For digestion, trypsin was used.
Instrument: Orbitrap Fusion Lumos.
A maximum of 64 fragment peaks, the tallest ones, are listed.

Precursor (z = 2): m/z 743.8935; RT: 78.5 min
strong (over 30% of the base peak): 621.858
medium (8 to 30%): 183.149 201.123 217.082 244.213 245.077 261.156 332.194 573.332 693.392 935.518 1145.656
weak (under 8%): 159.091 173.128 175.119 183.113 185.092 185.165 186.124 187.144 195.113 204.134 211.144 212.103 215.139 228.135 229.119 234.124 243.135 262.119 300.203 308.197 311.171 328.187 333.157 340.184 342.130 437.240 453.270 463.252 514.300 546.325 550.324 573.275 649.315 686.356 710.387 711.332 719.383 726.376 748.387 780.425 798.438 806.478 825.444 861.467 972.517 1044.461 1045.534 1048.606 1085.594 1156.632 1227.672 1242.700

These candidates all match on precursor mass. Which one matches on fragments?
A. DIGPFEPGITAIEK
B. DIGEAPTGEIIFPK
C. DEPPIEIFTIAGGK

(C)

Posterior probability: 0.99
Peak labels: 204.134 = y2, 261.156 = y3, 332.194 = y4, 546.325 = y6, 693.392 = y7, 806.478 = y8, 935.518 = y9, 1048.606 = y10, 1145.656 = y11, 573.332 = y11(2+), 1242.700 = y12, 621.858 = y12(2+), 245.077 = b2, 342.130 = b3, 186.124 = y2-H2O, 217.082 = a2, 183.149 = internal PI-CO, 187.144 = internal TI-CO, 195.113 = internal PP, 211.144 = internal PI, 215.139 = internal TI, 243.135 = internal IE, 308.197 = internal PPI, 340.184 = internal PIE, 437.240 = internal EPPI, 453.270 = internal PIEI, 550.324 = internal PPIEI